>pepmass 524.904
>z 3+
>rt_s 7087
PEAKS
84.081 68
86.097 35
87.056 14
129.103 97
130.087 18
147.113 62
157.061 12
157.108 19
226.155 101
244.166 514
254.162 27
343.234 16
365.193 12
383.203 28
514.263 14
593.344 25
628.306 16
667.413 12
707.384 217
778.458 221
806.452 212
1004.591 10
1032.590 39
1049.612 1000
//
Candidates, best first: {"RLDENTSSDNFM[Oxidation]K": "highly likely, 90%"}
PTMs: oxidation on M12 | Elemental formula: C63H101N19O26S | Calculated monoisotopic mass: 1571.6886 Da | Explained intensity: 12% | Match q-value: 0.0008 | Order not fixed by the main ion series: R1-E4, T6-M12
Interpreted peaks:
* 84.081 = imm K-NH3
* 86.097 = imm L/I
* 87.056 = imm N
* 129.103 = y1-H2O
* 130.087 = y1-NH3
* 147.113 = y1
* 514.263 = b4
* 628.306 = b5
Likely co-fragmented peptide: RPEPLNVPK (2+, m/z 525.31): y2 244.166, b2 254.162, y3 343.234, b3 383.203, b5 593.344, y6 667.413, b6 707.384, b7 806.452

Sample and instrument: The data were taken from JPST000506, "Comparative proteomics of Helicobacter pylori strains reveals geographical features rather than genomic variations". The protease here was trypsin.